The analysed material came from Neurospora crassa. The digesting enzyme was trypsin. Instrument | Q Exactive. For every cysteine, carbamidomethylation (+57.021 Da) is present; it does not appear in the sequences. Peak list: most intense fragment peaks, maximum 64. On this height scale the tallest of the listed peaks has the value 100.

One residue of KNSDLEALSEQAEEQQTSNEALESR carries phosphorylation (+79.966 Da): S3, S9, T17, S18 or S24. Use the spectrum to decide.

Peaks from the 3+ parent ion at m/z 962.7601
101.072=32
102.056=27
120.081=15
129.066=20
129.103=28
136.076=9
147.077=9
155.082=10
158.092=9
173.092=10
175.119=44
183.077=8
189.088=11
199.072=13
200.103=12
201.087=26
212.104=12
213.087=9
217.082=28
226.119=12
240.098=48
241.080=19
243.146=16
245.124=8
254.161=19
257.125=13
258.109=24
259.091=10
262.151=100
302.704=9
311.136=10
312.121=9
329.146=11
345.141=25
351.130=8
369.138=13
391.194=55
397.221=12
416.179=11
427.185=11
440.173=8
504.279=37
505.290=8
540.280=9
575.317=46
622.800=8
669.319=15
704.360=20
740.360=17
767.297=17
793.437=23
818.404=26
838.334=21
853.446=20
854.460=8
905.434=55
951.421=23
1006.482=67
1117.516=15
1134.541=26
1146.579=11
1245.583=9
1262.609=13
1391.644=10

b6+ at 767.297, b7+ at 838.334 and b8+ at 951.421 will fit S3 but will not fit S9. The site that agrees with b8+ at 951.421, y9+ at 1006.482 and y10+ at 1134.541 is S3 and not T17. There is a fit between y8+ at 905.434, y9+ at 1006.482 and y10+ at 1134.541 and S3, and none between y8+ at 905.434, y9+ at 1006.482 and y10+ at 1134.541 and S18. The site is S3: KNS[Phospho]DLEALSEQAEEQQTSNEALESR.

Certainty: secure, 99%
Ions assigned: 101.072: imm(Q); 102.056: imm(E); 158.092: y1-NH3+; 173.092: internal EA-CO; 175.119: y1+; 183.077: internal EA-H2O; 189.088: internal TS; 199.072: internal SE-H2O; 200.103: internal QA; 201.087: internal EA; 217.082: internal SE; 226.119: b2-NH3+; 240.098: internal EQ-H2O; 243.146: b2+; 245.124: y2-NH3+; 257.125: internal QQ; 258.109: internal EQ; 259.091: internal EE; 262.151: y2+; 311.136: internal EQA-H2O; 329.146: internal EQA; 345.141: internal SEQ; 391.194: y3+; 416.179: internal SEQA; 504.279: y4+; 540.280: b5-H3PO4+; 575.317: y5+; 622.800: y11-H2O++; 669.319: b6-H3PO4+; 704.360: y6+; 740.360: b7-H3PO4+; 767.297: b6+; 818.404: y7+; 838.334: b7+; 853.446: b8-H3PO4+; 905.434: y8+; 951.421: b8+; 1006.482: y9+; 1117.516: y10-NH3+; 1134.541: y10+; 1245.583: y11-NH3+; 1262.609: y11+; 1391.644: y12+